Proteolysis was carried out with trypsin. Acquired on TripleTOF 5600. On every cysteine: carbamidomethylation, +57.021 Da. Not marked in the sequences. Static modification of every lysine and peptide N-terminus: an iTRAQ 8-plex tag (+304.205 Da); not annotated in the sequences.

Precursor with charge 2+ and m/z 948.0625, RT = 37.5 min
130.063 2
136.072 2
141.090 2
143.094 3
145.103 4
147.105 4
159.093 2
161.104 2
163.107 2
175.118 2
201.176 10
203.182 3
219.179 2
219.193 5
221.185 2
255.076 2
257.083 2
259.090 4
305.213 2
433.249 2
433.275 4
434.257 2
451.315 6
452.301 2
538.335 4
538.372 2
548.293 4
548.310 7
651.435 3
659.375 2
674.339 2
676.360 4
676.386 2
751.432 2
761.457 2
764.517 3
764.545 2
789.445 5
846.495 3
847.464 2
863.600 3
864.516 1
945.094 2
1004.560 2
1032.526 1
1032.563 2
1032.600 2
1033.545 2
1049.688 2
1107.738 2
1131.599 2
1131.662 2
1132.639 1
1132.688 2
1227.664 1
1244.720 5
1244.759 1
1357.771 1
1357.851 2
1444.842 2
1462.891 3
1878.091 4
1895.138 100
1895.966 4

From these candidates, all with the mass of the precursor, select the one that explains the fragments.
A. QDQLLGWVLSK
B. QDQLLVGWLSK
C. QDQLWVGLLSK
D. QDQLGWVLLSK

Option: D; peptide: QDQLGWVLLSK.

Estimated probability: 99%
Peak annotations: 159.093 immonium W; 305.213 cleaved tag; 433.275 b1; 451.315 y1; 548.293 b2; 651.435 y3; 676.360 b3; 764.517 y4; 789.445 b4; 863.600 y5; 1032.526 b6; 1131.599 b7; 1227.664 b8-NH3; 1357.771 b9; 1444.842 y10-H2O